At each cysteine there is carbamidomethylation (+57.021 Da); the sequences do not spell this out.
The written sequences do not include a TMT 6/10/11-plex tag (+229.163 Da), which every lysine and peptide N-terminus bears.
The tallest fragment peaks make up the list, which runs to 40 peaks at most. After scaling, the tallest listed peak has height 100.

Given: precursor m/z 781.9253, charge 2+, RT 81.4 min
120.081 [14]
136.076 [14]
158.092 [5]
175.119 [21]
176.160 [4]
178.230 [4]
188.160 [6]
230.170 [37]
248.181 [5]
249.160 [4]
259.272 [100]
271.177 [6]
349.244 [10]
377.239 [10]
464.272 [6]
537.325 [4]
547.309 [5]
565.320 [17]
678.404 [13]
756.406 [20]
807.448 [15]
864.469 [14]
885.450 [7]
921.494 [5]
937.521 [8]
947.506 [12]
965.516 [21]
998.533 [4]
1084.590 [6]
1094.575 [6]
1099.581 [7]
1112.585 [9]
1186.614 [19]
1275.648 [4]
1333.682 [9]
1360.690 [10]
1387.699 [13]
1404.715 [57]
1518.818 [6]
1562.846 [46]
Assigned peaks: y1 +R (175.119), y6 (756.406), y7 +E (885.450), y8 +I (998.533), y9 +T (1099.581), y10 +S (1186.614), b1 +F (377.239), b2 +S (464.272), b3 +T (565.320), b4 +I (678.404), b5 +E (807.448), b6 +G (864.469), b7 +T (965.516), b8 +F (1112.585), b9 +Y (1275.648), y1-NH3 (158.092), y2-NH3 (271.177), b3-H2O (547.309), b7-H2O (947.506), b8-H2O (1094.575), a1 (349.244), a3 (537.325), a7 (937.521), a8 (1084.590), prec (1562.846), immonium F (120.081), immonium Y (136.076), whole tag (230.170)
Peptide call: FSTIEGTFYLR
Confidence: 99%
Chemical formula: C71[13C]4H112N15[15N]O20
Calculated monoisotopic mass: 1561.8343 Da
Precursor error: +1.1 ppm
Explained intensity: 62%
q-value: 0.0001
Residues whose order the peaks leave open: none

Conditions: The sample was obtained from Bacillus subtilis PY79. The proteins were cleaved with trypsin. Instrument | Orbitrap Fusion.